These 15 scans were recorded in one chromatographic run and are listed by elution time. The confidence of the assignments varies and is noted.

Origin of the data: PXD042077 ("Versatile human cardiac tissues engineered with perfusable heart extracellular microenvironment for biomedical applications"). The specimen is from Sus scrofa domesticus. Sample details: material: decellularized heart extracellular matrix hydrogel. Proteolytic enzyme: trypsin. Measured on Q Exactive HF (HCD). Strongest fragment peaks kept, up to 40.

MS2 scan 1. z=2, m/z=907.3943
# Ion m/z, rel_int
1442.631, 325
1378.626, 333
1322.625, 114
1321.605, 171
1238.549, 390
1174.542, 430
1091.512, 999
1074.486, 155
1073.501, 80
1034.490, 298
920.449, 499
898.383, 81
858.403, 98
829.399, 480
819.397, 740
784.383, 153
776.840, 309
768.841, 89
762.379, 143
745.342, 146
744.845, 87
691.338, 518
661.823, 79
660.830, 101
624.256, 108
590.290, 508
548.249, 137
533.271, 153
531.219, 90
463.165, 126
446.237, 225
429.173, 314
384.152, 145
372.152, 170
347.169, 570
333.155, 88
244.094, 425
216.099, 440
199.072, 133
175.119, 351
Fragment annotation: 175.119: y1; 347.169: y3; 446.237: y4; 533.271: y5; 590.290: y6; 691.338: y7; 762.379: y8; 819.397: y9; 920.449: y10; 1034.490: y11; 1091.512: y12; 1238.549: y13; 1442.631: y15; 244.094: b2; 372.152: b3; 429.173: b4; 745.342: y8-17; 1073.501: y12-18; 1074.486: y12-17; 1174.542: y13-64; 776.840: y16-18^2; 216.099: a2; 898.383: precursor-18^2; 333.155: QGF internal
Top candidate: (cam)-GEQGFM(ox)GNTGATGSVGDR
Chance of being right: 0.65
Also possible: something else, 0.35

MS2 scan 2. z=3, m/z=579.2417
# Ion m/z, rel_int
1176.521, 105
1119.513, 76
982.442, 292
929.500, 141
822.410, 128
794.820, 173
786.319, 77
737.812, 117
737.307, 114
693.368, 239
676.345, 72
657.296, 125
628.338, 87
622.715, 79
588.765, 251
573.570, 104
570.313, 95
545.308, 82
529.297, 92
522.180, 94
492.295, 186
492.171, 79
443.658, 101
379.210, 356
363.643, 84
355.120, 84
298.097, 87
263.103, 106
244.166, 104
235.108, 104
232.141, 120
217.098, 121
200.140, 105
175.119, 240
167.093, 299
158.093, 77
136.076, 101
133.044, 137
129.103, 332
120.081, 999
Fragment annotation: 175.119: y1; 232.141: y2; 379.210: y3; 492.295: y4; 693.368: y6; 822.410: y7; 982.442: y8; 1176.521: y9; 588.765: y9^2; 657.296: y10^2; 737.307: y11^2; 794.820: y12^2; 263.103: b2; 522.180: b7^2; 622.715: b9^2; 158.093: y1-17; 676.345: y6-17; 235.108: a2; 573.570: precursor-17^3; 298.097: C(cam)H internal; 355.120: H(cam)C(cam) internal; 120.081: Imm-F; 133.044: Imm-C(cam); 737.812: y11^2+i
Top candidate: FDC(cam)HH(cam)C(cam)ENSLFGR
Chance of being right: 0.75
Also possible: something else, 0.25

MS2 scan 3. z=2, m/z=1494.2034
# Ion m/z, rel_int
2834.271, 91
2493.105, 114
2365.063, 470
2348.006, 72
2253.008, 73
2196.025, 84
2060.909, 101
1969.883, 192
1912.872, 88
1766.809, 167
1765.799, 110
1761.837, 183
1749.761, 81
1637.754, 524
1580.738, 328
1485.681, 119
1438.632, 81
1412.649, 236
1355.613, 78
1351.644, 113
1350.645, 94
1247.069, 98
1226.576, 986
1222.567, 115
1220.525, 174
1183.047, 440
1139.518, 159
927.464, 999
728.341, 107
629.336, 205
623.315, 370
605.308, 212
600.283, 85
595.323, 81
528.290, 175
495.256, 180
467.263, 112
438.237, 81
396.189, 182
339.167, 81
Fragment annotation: 528.290: y6; 629.336: y7; 927.464: y10; 1226.576: y13; 1355.613: y14; 1412.649: y15; 1580.738: y17; 1637.754: y18; 1765.799: y19; 1912.872: y20; 1969.883: y21; 2365.063: y25; 1183.047: y25^2; 2493.105: y27; 1247.069: y27^2; 396.189: b5; 495.256: b6; 623.315: b8; 1222.567: b14; 1350.645: b15; 1761.837: b20; 2060.909: b23; 1351.644: y30-18^2; 605.308: b8-18; 467.263: a6; 595.323: a8; 1485.681: precursor-17^2; 339.167: PP(ox)GA internal; 438.237: PP(ox)GAV internal; 1766.809: y19+i
Top candidate: GPP(ox)GAVGAP(ox)GPQGFQGPAGEP(ox)GEP(ox)GQTGPAGAR
Chance of being right: 0.35
Also possible: something else, 0.65

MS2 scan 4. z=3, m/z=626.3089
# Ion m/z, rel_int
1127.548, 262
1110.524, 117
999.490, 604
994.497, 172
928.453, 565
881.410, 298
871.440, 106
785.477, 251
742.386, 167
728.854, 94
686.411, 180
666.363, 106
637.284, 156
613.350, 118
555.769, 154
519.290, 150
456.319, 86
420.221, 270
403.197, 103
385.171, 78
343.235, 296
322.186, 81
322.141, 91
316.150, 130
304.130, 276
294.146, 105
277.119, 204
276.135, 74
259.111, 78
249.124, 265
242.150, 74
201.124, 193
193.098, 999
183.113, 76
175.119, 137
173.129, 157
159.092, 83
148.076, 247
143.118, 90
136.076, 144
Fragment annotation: 175.119: y1; 322.186: y2; 613.350: y4; 742.386: y5; 871.440: y6; 928.453: y7; 999.490: y8; 1127.548: y9; 728.854: y12^2; 322.141: b2; 637.284: b5; 1110.524: y9-17; 555.769: y9-17^2; 304.130: b2-18; 403.197: b3-18; 193.098: a1; 294.146: a2; 173.129: TV-28 internal; 183.113: TV-18 internal; 201.124: TV internal; 242.150: LQ internal; 316.150: VTD internal; 136.076: Imm-Y
Top candidate: (cam)-YTVTDLQAGEEYKFR
Chance of being right: 0.75
Also possible: something else, 0.25

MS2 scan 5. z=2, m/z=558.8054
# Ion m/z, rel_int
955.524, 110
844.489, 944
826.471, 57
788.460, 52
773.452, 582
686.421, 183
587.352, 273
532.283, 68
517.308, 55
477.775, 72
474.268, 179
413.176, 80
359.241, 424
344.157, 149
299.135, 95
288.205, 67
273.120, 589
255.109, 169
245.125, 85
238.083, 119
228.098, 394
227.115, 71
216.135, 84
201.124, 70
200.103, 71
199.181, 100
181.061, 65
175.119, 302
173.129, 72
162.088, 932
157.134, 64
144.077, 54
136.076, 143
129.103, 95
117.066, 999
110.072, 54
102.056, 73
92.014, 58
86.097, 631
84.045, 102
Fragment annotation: 175.119: y1; 288.205: y2; 359.241: y3; 474.268: y4; 587.352: y5; 686.421: y6; 773.452: y7; 844.489: y8; 273.120: b2; 344.157: b3; 955.524: y9-17; 477.775: y9-18^2; 255.109: b2-18; 413.176: b4-18; 117.066: a1; 245.125: a2; 200.103: QA internal; 84.045: Imm-Q-17; 86.097: Imm-L/I
Top candidate: (cam)-SQASVLDAIR
Chance of being right: 0.70
Also possible: something else, 0.30

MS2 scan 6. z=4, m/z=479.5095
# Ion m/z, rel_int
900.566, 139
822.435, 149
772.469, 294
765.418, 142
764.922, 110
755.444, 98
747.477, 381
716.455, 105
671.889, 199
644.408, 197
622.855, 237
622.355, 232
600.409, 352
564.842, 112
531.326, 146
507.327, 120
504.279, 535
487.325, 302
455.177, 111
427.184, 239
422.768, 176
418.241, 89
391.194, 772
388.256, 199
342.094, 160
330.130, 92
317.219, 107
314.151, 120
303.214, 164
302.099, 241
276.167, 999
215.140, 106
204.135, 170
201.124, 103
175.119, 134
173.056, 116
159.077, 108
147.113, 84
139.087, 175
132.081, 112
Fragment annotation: 147.113: y1; 303.214: y2; 418.241: y3; 531.326: y4; 644.408: y5; 772.469: y6; 900.566: y7; 507.327: y8^2; 564.842: y9^2; 622.355: y10^2; 671.889: y11^2; 764.922: y13^2; 822.435: y14^2; 159.077: b2; 755.444: y6-17; 427.184: b5-17; 302.099: N(deam)GE internal; 330.130: VDD internal; 622.855: y10^2+i; 765.418: y13^2+i
Top candidate: GTIN(deam)GEVDDLKQLLDRK
Chance of being right: 0.90
From protein: EMILIN-2 (EMILIN2, A0A0B8RTQ8)

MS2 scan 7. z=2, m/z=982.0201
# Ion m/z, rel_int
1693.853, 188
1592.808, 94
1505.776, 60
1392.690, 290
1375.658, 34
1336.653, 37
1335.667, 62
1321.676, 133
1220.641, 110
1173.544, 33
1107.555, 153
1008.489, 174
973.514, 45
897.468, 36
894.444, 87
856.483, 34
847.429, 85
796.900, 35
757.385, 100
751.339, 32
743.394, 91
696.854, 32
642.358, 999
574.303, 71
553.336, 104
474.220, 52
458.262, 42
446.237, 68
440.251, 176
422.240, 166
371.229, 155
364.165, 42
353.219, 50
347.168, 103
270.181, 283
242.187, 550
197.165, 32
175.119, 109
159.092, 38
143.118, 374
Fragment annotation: 175.119: y1; 347.168: y3; 446.237: y4; 642.358: y6; 757.385: y7; 894.444: y8; 1008.489: y9; 1107.555: y10; 1220.641: y11; 1335.667: y12; 1392.690: y13; 696.854: y13^2; 1505.776: y14; 1592.808: y15; 796.900: y15^2; 1693.853: y16; 847.429: y16^2; 270.181: b2; 371.229: b3; 458.262: b4; 743.394: b7; 856.483: b8; 1321.676: b12; 1375.658: y13-17; 353.219: b3-18; 440.251: b4-18; 553.336: b5-18; 143.118: a1; 242.187: a2
Top candidate: (cam)-LVTSIGDIVNHDPVVGDR
Chance of being right: 0.65
Also possible: something else, 0.35

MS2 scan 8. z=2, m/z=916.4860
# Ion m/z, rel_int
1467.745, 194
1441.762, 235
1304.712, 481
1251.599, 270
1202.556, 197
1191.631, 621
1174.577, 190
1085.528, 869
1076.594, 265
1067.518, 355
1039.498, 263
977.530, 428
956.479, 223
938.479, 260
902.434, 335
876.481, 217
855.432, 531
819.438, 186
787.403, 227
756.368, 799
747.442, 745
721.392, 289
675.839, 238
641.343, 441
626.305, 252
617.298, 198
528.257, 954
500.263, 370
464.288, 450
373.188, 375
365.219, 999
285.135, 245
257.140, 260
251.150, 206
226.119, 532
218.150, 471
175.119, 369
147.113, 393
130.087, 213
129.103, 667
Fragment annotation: 147.113: y1; 218.150: y2; 365.219: y3; 464.288: y4; 747.442: y7; 876.481: y8; 977.530: y9; 1076.594: y10; 1191.631: y11; 1304.712: y12; 1441.762: y13; 721.392: y13^2; 528.257: b4; 641.343: b5; 756.368: b6; 855.432: b7; 956.479: b8; 1085.528: b9; 1467.745: b13; 130.087: y1-17; 226.119: b2-18; 373.188: b3-18; 938.479: b8-18; 1067.518: b9-18; 1251.599: b11-18; 626.305: b11-18^2; 675.839: b12-18^2; 129.103: a1; 500.263: a4; 251.150: HL internal; 257.140: FH-28 internal; 285.135: FH internal
Top candidate: (cam)-VSFHLDVTEPSVVFAK
Chance of being right: 0.70
Also possible: something else, 0.30

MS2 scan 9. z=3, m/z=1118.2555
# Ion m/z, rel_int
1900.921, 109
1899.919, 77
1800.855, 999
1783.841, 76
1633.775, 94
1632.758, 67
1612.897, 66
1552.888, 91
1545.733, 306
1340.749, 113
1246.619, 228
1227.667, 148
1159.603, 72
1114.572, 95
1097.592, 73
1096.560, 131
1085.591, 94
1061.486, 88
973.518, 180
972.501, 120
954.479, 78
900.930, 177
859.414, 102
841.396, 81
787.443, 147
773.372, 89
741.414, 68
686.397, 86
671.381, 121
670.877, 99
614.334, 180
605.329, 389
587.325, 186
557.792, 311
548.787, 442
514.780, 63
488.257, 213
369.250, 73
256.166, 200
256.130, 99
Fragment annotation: 488.257: y4; 587.325: y5; 686.397: y6; 787.443: y7; 973.518: y8; 1246.619: y11; 1545.733: y14; 773.372: y14^2; 1632.758: y15; 1800.855: y17; 900.930: y17^2; 1899.919: y18; 256.166: b2; 369.250: b3; 741.414: b6; 1114.572: b10; 557.792: b10^2; 1227.667: b11; 614.334: b11^2; 1340.749: b12; 670.877: b12^2; 1552.888: b14; 1097.592: b21^2; 1783.841: y17-17; 1096.560: b10-18; 548.787: b10-18^2; 605.329: b11-18^2; 256.130: PAS internal; 671.381: b12^2+i; 1633.775: y15+i; 1900.921: y18+i
Top candidate: (cam)-VVIKEDGTQSLIIVPASPSDSGEWTVVAQNR
Chance of being right: 0.70
Also possible: something else, 0.30

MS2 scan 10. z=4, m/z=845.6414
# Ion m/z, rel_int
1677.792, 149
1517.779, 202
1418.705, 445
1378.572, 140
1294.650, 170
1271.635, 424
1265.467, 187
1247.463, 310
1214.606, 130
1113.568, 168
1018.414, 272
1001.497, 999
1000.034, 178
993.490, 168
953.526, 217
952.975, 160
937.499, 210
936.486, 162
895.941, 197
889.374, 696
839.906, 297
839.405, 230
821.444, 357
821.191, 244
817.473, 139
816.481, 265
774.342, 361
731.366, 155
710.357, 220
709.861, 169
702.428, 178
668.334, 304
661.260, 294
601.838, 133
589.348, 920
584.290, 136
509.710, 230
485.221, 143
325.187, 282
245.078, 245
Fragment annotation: 589.348: y5; 702.428: y6; 816.481: y7; 953.526: y8; 1113.568: y9; 1214.606: y10; 1271.635: y11; 1418.705: y12; 709.861: y12^2; 1517.779: y13; 1677.792: y14; 839.405: y14^2; 895.941: y15^2; 952.975: y16^2; 1001.497: y17^2; 661.260: b5; 774.342: b6; 889.374: b7; 1018.414: b8; 509.710: b8^2; 1265.467: b10; 1378.572: b11; 936.486: y8-17; 1247.463: b10-18; 245.078: ED internal; 325.187: LPN internal; 485.221: PNIC(cam) internal; 584.290: PNIC(cam)V internal; 710.357: y12^2+i; 839.906: y14^2+i
Top candidate: (cam)-KAC(cam)EDIDEC(cam)SLPNIC(cam)VFGTC(cam)HNLPGLFR
Chance of being right: 0.60
Also possible: K(cam)AC(cam)EDIDEC(cam)SLPNIC(cam)VFGTC(cam)HNLPGLFR, 0.05; something else, 0.35
Positional isomers that this scan does not fully resolve.

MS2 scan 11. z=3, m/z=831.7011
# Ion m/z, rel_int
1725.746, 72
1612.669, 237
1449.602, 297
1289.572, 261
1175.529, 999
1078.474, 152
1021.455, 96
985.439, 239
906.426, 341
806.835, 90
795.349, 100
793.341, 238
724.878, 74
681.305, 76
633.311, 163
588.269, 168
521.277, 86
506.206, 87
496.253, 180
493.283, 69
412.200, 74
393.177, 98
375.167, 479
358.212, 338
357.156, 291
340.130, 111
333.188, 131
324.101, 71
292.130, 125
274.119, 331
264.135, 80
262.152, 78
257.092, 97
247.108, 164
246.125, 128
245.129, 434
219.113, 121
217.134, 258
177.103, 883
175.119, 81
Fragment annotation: 175.119: y1; 262.152: y2; 333.188: y3; 496.253: y4; 633.311: y5; 793.341: y6; 906.426: y7; 1021.455: y8; 1078.474: y9; 1175.529: y10; 588.269: y10^2; 1289.572: y11; 1449.602: y12; 1612.669: y13; 806.835: y13^2; 1725.746: y14; 985.439: y16^2; 292.130: b2; 393.177: b3; 274.119: b2-18; 375.167: b3-18; 506.206: b4-18; 177.103: a1; 264.135: a2; 217.134: PF-28 internal; 245.129: PF internal; 324.101: YC(cam) internal; 358.212: PFL internal; 521.277: PFLY internal; 681.305: PFLYC(cam) internal; 795.349: PFLYC(cam)N internal
Top candidate: (cam)-FSTMPFLYC(cam)NPGDIC(cam)HYASR
Chance of being right: 0.70
Also possible: something else, 0.30

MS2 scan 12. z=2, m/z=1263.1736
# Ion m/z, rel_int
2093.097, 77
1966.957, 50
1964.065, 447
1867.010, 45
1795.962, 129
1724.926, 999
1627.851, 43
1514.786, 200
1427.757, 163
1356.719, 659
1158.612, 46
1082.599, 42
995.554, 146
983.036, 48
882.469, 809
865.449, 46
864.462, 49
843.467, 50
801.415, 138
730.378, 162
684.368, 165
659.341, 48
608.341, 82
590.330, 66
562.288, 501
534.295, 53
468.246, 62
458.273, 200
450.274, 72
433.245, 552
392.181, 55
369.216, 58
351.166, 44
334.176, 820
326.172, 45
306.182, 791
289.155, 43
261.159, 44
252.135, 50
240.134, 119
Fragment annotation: 458.273: y4; 684.368: y6; 882.469: y8; 995.554: y9; 1158.612: y10; 1356.719: y12; 1427.757: y13; 1514.786: y14; 1724.926: y16; 1795.962: y17; 1867.010: y18; 1964.065: y19; 2093.097: y20; 334.176: b2; 433.245: b3; 562.288: b4; 659.341: b5; 730.378: b6; 801.415: b7; 864.462: y8-18; 865.449: y8-17; 306.182: a2; 534.295: a4; 240.134: PAA internal; 326.172: VEP internal; 369.216: APLS internal; 392.181: YVE internal; 450.274: PAAPL internal
Top candidate: (cam)-LYVEPAAPLSAPTYIPTPEPVSR
Chance of being right: 0.75
Also possible: something else, 0.25

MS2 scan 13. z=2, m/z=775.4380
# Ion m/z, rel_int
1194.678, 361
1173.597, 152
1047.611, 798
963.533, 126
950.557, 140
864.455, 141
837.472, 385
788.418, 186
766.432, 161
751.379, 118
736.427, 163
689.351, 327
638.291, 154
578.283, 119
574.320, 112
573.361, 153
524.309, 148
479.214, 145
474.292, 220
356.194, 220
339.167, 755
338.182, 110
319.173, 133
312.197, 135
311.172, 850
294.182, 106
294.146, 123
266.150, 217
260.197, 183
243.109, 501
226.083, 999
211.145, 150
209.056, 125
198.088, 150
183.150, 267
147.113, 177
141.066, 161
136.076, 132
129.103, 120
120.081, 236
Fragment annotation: 147.113: y1; 260.197: y2; 474.292: y4; 573.361: y5; 736.427: y6; 837.472: y7; 950.557: y8; 1047.611: y9; 524.309: y9^2; 1194.678: y10; 243.109: b2; 356.194: b3; 129.103: y1-18; 226.083: b2-17; 338.182: b3-18; 339.167: b3-17; 1173.597: b10-18; 766.432: precursor-18^2; 183.150: PI-28 internal; 211.145: PI internal; 479.214: TYVD internal; 689.351: PITYVD internal; 120.081: Imm-F; 136.076: Imm-Y
Top candidate: (cam)-QGIFPITYVDVIK
Chance of being right: 0.45
Also possible: something else, 0.55

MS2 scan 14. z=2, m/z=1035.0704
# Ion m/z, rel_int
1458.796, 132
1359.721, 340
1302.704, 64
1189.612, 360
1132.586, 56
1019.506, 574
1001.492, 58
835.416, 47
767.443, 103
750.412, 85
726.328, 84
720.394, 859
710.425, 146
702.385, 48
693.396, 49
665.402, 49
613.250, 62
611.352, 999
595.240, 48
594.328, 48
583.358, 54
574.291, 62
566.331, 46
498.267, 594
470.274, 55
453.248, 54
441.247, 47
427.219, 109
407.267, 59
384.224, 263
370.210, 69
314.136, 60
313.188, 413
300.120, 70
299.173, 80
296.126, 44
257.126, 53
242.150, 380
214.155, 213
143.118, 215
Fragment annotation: 407.267: y3; 720.394: y6; 835.416: y7; 1019.506: y9; 1132.586: y10; 1189.612: y11; 1302.704: y12; 1359.721: y13; 1458.796: y14; 242.150: b2; 313.188: b3; 384.224: b4; 498.267: b5; 611.352: b6; 710.425: b7; 767.443: b8; 702.385: y6-18; 1001.492: y9-18; 594.328: b6-17; 693.396: b7-17; 750.412: b8-17; 143.118: a1; 214.155: a2; 470.274: a5; 583.358: a6; 257.126: AAN internal; 296.126: PSE-18 internal; 299.173: ANL internal; 300.120: PSD internal; 314.136: PSE internal; 370.210: AANL internal; 427.219: PSEL internal; 574.291: PSELF internal; 613.250: PSDPSE internal
Top candidate: (cam)-IAAANLVGIGLPSDPSELFK
Chance of being right: 0.75
Also possible: something else, 0.25

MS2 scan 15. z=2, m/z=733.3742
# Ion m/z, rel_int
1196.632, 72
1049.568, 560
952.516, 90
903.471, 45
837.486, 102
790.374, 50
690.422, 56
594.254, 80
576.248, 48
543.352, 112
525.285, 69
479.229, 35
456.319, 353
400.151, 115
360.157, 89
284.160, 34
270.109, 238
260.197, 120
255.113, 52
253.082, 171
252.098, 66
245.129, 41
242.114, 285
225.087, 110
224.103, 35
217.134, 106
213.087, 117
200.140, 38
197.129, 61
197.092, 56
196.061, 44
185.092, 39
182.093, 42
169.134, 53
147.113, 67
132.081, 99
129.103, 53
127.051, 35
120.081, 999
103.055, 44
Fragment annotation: 147.113: y1; 260.197: y2; 456.319: y4; 543.352: y5; 690.422: y6; 837.486: y7; 952.516: y8; 1049.568: y9; 525.285: y9^2; 1196.632: y10; 270.109: b2; 129.103: y1-18; 252.098: b2-18; 242.114: a2; 169.134: PV-28 internal; 185.092: SP internal; 197.129: PV internal; 213.087: PD internal; 217.134: PF-28 internal; 245.129: PF internal; 284.160: SPV internal; 360.157: FPD internal; 479.229: FFSP internal; 594.254: PDFFS internal; 120.081: Imm-F
Top candidate: (cam)-DPFPDFFSPVLK
Chance of being right: 0.45
Also possible: D(cam)PFPDFFSPVLK, 0.10; something else, 0.45
Positional isomers that this scan does not fully resolve.